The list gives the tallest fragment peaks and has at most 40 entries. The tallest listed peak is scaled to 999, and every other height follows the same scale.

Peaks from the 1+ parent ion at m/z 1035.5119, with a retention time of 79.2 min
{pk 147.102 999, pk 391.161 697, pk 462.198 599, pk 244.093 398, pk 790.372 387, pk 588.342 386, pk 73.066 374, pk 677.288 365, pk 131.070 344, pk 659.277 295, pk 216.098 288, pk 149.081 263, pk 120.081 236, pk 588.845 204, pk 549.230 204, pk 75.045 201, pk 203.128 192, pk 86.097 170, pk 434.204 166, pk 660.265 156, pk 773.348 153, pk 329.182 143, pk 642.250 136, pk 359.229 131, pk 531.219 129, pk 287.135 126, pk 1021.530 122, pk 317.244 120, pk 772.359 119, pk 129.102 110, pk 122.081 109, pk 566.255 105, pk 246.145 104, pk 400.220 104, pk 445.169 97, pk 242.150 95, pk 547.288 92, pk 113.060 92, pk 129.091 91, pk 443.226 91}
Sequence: NEFASQINL (prob. 0.99)
Elemental formula: C45H70N12O16 | Calculated monoisotopic mass: 1034.5033 Da | Precursor error: +1.3 ppm | Backbone bonds with an ion: 6 of 8 | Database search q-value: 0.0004 | Organism: Homo sapiens | Precursor neutral mass: 1034.505 Da | Order taken from the database: N1-E2, N8-L9
Fragment matches:
m/z 246.15: y2
m/z 359.23: y3
m/z 244.09: b2
m/z 391.16: b3
m/z 462.20: b4
m/z 549.23: b5
m/z 677.29: b6
m/z 790.37: b7
m/z 445.17: b4-NH3
m/z 531.22: b5-H2O
m/z 659.28: b6-H2O
m/z 660.27: b6-NH3
m/z 772.36: b7-H2O
m/z 773.35: b7-NH3
m/z 216.10: a2
m/z 434.20: a4
m/z 242.15: int(QI)
m/z 287.14: int(ASQ)
m/z 329.18: int(SQI)
m/z 400.22: int(ASQI)
m/z 443.23: int(SQIN)
m/z 86.10: imm(L/I)
m/z 120.08: imm(F)

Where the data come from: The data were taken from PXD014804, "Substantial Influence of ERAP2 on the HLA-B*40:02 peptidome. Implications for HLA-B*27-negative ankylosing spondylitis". Biological source: Homo sapiens. These peptides were analyzed without prior protease digestion. Instrument: Q Exactive; fragmentation: HCD.